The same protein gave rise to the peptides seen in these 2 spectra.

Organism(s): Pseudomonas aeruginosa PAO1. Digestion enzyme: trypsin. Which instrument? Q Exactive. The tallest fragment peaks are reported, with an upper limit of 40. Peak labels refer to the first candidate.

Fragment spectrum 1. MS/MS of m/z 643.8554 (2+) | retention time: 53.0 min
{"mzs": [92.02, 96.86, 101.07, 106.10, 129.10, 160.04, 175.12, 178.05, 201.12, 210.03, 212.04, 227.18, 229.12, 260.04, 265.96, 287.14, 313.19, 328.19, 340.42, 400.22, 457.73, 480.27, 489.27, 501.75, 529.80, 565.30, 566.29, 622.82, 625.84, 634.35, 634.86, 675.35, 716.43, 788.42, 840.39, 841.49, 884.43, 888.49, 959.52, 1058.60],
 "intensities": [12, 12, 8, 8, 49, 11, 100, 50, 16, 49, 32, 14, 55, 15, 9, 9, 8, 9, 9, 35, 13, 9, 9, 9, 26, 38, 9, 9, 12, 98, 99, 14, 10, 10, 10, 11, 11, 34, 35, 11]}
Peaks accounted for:
m/z 175.12: y_1
m/z 634.86: prec-H2O++
m/z 229.12: b_2
m/z 400.22: GDKV internal
m/z 959.52: y_9
m/z 888.49: y_8
m/z 529.80: y_10++
m/z 201.12: a_2
m/z 1058.60: y_10
m/z 716.43: y_6
m/z 480.27: y_9++
m/z 328.19: b_3
m/z 489.27: y_4
m/z 313.19: VNV internal
Candidate: VEVAGDKVNVTR
P(correct): 0.99

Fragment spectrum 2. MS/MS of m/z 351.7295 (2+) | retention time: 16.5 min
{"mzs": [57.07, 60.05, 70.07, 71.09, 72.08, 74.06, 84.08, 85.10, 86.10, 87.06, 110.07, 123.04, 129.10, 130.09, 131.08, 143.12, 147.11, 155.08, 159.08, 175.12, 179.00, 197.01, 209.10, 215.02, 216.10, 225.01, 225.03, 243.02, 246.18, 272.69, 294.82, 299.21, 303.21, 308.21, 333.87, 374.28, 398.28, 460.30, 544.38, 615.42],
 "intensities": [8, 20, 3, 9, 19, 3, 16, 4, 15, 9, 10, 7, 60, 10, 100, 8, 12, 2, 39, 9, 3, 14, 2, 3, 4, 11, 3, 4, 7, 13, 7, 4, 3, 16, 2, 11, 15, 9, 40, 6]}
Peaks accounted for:
m/z 131.08: a_2
m/z 129.10: y_1-H2O
m/z 544.38: y_5
m/z 159.08: b_2
m/z 60.05: a_1
m/z 72.08: imm(V)
m/z 84.08: imm(K-NH3)
m/z 308.21: y_6++
m/z 398.28: GIKV internal
m/z 86.10: imm(L/I)
m/z 272.69: y_5++
m/z 147.11: y_1
m/z 374.28: y_3
m/z 130.09: y_1-NH3
m/z 246.18: y_2
m/z 615.42: y_6
m/z 299.21: GIK internal
m/z 216.10: b_3
Candidate: SAGIKVK
P(correct): 0.99

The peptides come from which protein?
Electron transfer flavoprotein subunit beta (etfB, Q9HZP6).

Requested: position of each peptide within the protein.
VEVAGDKVNVTR (146-157), SAGIKVK (227-233).

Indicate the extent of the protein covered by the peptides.
That is 19 of 249 residues, so 8%.